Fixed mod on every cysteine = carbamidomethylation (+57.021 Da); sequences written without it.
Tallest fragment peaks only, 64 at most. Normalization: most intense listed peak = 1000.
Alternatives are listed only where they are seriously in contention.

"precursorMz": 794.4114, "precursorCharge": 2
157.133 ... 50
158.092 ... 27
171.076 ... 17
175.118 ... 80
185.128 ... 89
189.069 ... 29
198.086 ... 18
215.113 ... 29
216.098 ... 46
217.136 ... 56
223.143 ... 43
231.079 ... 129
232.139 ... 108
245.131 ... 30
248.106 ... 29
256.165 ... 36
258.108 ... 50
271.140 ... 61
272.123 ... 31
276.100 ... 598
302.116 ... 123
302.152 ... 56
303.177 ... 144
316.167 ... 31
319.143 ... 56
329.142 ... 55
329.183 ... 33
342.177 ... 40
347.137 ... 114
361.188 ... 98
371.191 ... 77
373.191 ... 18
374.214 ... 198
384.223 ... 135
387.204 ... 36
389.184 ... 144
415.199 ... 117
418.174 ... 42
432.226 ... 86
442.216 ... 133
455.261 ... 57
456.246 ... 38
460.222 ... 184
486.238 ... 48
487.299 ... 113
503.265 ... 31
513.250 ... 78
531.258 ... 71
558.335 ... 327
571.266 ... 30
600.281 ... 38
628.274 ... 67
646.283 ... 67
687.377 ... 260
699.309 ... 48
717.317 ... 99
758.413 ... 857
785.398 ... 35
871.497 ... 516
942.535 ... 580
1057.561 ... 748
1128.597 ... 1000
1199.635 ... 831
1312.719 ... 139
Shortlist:
1) SGMLAADAIAEALAAGR (confidence 99%)
Molecular formula: C66H114N20O23S | Theoretical neutral mass: 1586.8086 Da | Precursor error: -0.2 ppm | Intensity explained: 86% | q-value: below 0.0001 | Protein: Electron transfer flavoprotein-ubiquinone oxidoreductase (PA2953, Q9HZP5) | Location: 346-362 | Precursor neutral mass: 1586.808 Da
Fragment ions:
157.133 ... 50 = int(LA-CO)
158.092 ... 27 = y1-NH3
171.076 ... 17 = ?
175.118 ... 80 = y1
185.128 ... 89 = int(LA)
189.069 ... 29 = int(GM)
198.086 ... 18 = ?
215.113 ... 29 = y2-NH3
216.098 ... 46 = ?
217.136 ... 56 = int(ML-CO)
223.143 ... 43 = ?
231.079 ... 129 = ?
232.139 ... 108 = y2
245.131 ... 30 = int(ML)
248.106 ... 29 = a3
256.165 ... 36 = int(LAA)
258.108 ... 50 = int(AAD)
271.140 ... 61 = ?
272.123 ... 31 = int(AEA)
276.100 ... 598 = b3
302.116 ... 123 = ?
302.152 ... 56 = int(GML)
303.177 ... 144 = y3
316.167 ... 31 = int(MLA)
319.143 ... 56 = ?
329.142 ... 55 = int(AADA)
329.183 ... 33 = ?
342.177 ... 40 = ?
347.137 ... 114 = ?
361.188 ... 98 = a4
371.191 ... 77 = int(LAAD)
373.191 ... 18 = int(GMLA)
374.214 ... 198 = y4
384.223 ... 135 = ?
387.204 ... 36 = int(MLAA)
389.184 ... 144 = b4
415.199 ... 117 = ?
418.174 ... 42 = ?
432.226 ... 86 = a5
442.216 ... 133 = ?
455.261 ... 57 = ?
456.246 ... 38 = ?
460.222 ... 184 = b5
486.238 ... 48 = ?
487.299 ... 113 = y5
503.265 ... 31 = a6
513.250 ... 78 = b6-H2O
531.258 ... 71 = b6
558.335 ... 327 = y6
571.266 ... 30 = ?
600.281 ... 38 = ?
628.274 ... 67 = b7-H2O
646.283 ... 67 = b7
687.377 ... 260 = y7
699.309 ... 48 = b8-H2O
717.317 ... 99 = b8
758.413 ... 857 = y8
785.398 ... 35 = precursor-H2O^2
871.497 ... 516 = y9
942.535 ... 580 = y10
1057.561 ... 748 = y11
1128.597 ... 1000 = y12
1199.635 ... 831 = y13
1312.719 ... 139 = y14

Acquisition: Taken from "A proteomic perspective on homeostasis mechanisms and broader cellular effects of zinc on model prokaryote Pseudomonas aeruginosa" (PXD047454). The sample was sourced from Pseudomonas aeruginosa PAO1. Sample details: material: cells; medium: M9 minimal medium; time: 16 h (mid-log phase). The proteins underwent trypsin digestion. What were the spectra measured on? Q Exactive.